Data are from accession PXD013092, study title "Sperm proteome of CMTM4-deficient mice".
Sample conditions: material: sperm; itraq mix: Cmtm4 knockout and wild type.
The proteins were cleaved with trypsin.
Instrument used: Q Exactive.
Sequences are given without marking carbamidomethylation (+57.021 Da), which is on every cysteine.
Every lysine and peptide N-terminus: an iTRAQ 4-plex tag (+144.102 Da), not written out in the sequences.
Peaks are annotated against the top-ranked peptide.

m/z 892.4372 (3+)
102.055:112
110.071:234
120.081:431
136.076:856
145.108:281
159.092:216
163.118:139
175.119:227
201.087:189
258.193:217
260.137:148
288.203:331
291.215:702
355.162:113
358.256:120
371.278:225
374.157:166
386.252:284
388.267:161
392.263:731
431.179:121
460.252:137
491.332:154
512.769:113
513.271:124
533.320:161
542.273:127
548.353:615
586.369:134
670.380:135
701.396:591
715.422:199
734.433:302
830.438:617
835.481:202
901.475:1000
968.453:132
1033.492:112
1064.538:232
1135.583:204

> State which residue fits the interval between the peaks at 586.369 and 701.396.
The distance between the peaks is 115.027, which fits the residue mass of aspartate (D), 115.027.

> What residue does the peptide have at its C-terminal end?
Lysine (K)

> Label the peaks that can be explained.
ion	m/z
imm(E)	102.06
imm(F)	120.08
imm(Y)	136.08
tag ion	145.11
imm(W)	159.09
internal EA	201.09
b1	258.19
y1	291.22
b2	371.28
y2	392.26
y3	491.33
y4	548.35
b4	586.37
b5	701.40
y5	734.43
b6	830.44
y6	835.48
b7	901.48
b8	1064.54
b9	1135.58

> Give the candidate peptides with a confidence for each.
LITNDEAYAEEFGNETWGVTK
Estimated probability: 0.99

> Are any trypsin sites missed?
No.

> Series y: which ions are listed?
y1, y2, y3, y4, y5 and y6.

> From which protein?
Calreticulin (Calr, P14211), residues 331 to 351.

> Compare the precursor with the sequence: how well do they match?
The expected m/z is 892.4408, making the error -4.0 ppm.